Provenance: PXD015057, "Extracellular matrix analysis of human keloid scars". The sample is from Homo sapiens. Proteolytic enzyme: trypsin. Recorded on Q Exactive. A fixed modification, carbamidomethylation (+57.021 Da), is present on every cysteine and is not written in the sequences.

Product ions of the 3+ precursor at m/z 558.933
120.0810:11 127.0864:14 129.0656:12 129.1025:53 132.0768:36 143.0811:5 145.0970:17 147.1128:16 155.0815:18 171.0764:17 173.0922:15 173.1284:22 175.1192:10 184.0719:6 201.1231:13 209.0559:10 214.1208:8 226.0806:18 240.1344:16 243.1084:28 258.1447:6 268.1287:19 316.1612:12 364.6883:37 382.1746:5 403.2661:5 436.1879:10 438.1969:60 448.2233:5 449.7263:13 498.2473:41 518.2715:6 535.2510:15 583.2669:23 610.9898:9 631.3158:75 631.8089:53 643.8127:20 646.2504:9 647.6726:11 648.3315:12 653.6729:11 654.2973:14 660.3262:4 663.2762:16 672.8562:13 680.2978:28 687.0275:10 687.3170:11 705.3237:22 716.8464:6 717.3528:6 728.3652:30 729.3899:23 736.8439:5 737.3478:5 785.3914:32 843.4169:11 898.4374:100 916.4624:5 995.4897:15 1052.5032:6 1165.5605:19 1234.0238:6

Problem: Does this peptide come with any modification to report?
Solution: Yes (oxidation on P3, oxidation on P6, oxidation on P9 and oxidation on P12).

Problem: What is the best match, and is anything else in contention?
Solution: NQP(ox)GPP(ox)GPP(ox)GPP(ox)GSAGAR
Estimated probability: 85%

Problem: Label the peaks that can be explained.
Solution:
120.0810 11 unknown
127.0864 14 int(GP-CO)
129.0656 12 int(AG)
129.1025 53 unknown
132.0768 36 unknown
143.0811 5 int(P(ox)G-CO)
145.0970 17 unknown
147.1128 16 unknown
155.0815 18 int(GP)
171.0764 17 int(P(ox)G)
173.0922 15 unknown
173.1284 22 unknown
175.1192 10 y1
184.0719 6 unknown
201.1231 13 unknown
209.0559 10 unknown
214.1208 8 unknown
226.0806 18 b2-NH3
240.1344 16 unknown
243.1084 28 b2
258.1447 6 unknown
268.1287 19 int(P(ox)GP)
316.1612 12 y7++
364.6883 37 y8++
382.1746 5 unknown
403.2661 5 unknown
436.1879 10 unknown
438.1969 60 int(P(ox)GPP(ox)G)
448.2233 5 unknown
449.7263 13 y10++
498.2473 41 y11++
518.2715 6 y6
535.2510 15 int(P(ox)GPP(ox)GP)
583.2669 23 unknown
610.9898 9 unknown
631.3158 75 y7
631.8089 53 y14++
643.8127 20 unknown
646.2504 9 unknown
647.6726 11 unknown
648.3315 12 unknown
653.6729 11 unknown
654.2973 14 unknown
660.3262 4 y15++
663.2762 16 b7-NH3
672.8562 13 unknown
680.2978 28 b7
687.0275 10 unknown
687.3170 11 unknown
705.3237 22 unknown
716.8464 6 y16++
717.3528 6 y16++ isotope
728.3652 30 y8
729.3899 23 unknown
736.8439 5 unknown
737.3478 5 unknown
785.3914 32 y9
843.4169 11 unknown
898.4374 100 y10
916.4624 5 unknown
995.4897 15 y11
1052.5032 6 y12
1165.5605 19 y13
1234.0238 6 unknown

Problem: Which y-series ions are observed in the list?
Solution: y1, y6, y7, y8, y9, y10, y11, y12, y13, y14, y15 and y16.

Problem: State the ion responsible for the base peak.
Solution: m/z 898.4374 is assigned as y10, that is, the last 10 residues (PGPPGSAGAR), charge 1+.

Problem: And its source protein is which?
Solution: Collagen alpha-1(XII) chain (COL12A1, Q99715), residues 2939 to 2956.